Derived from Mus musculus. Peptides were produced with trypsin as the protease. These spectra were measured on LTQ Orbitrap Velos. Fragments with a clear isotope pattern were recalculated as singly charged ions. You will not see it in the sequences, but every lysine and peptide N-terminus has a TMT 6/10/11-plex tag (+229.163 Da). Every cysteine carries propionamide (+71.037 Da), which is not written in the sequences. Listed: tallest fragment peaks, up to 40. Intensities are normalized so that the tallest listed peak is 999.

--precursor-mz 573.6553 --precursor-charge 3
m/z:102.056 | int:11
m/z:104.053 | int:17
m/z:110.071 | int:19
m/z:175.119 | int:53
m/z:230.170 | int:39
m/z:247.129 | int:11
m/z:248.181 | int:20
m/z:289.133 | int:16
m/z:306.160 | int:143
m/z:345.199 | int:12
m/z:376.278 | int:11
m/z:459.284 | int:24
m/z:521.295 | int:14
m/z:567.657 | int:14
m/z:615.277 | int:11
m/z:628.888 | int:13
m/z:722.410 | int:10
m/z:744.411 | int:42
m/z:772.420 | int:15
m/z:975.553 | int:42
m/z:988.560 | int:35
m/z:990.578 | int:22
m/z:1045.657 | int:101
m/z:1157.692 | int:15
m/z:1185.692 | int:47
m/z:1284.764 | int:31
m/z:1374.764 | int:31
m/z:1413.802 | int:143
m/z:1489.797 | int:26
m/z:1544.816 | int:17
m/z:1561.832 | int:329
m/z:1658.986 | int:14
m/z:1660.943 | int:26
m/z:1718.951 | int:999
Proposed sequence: DGSKEPIVEMR (prob. 0.99)
Modified residues: only the fixed ones
Molecular formula: C68[13C]8H129N17[15N]2O23S
Monoisotopic mass: 1717.9439 Da
Share of listed intensity explained: 70%
Cleavages seen: 6 of 10
Species: Mus musculus
Order taken from the database: G2-E5, P6-I7
Peak identities: y1+ 175.119, y2+ 306.160, y6+ 744.411, y10+ 1374.764, b1+ 345.199, b5+ 975.553, b7+ 1185.692, b8+ 1284.764, b9+ 1413.802, y2-NH3+ 289.133, a7+ 1157.692, prec-H2O+++ 567.657, prec+ 1718.951, immonium E 102.056, immonium M 104.053, tag ion 230.170